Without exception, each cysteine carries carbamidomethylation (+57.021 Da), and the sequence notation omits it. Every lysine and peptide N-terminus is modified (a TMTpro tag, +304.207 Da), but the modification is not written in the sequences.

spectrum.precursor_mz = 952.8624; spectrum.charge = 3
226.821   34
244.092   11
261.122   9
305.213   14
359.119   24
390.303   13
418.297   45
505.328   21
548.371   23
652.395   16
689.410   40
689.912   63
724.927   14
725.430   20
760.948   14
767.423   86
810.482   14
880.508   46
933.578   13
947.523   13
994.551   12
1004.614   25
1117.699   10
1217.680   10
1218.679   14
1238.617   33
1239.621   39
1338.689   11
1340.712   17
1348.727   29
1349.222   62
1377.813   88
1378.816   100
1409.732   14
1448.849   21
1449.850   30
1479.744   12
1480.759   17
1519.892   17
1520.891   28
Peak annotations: 244.09 [internal-NE], 261.12 [internal-PY], 305.21 [cleaved tag], 359.12 [internal-NED], 390.30 [a1], 418.30 [b1], 505.33 [b2], 548.37 [y2], 652.40 [b3], 689.41 [y10^2], 689.91 [y10^2 isotope], 724.93 [y11^2], 725.43 [y11^2 isotope], 767.42 [b4], 880.51 [b5], 933.58 [y6], 994.55 [b6], 1004.61 [y7], 1117.70 [y8], 1238.62 [b8], 1239.62 [b8 isotope], 1377.81 [y10], 1378.82 [y10 isotope], 1448.85 [y11], 1449.85 [y11 isotope], 1519.89 [y12], 1520.89 [y12 isotope]
Proposed sequence: LSFDINEDVAAPYIATGARPK (very strong, 99%)
Mass error: -0.9 ppm | Bonds covered: 14 of 20 | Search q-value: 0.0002 | Order not shown by the fragments: E7-D8, P12-Y13, T16-R19, P20-K21

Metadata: Digestion enzyme: trypsin. Mass spectrometer: Orbitrap Fusion Lumos.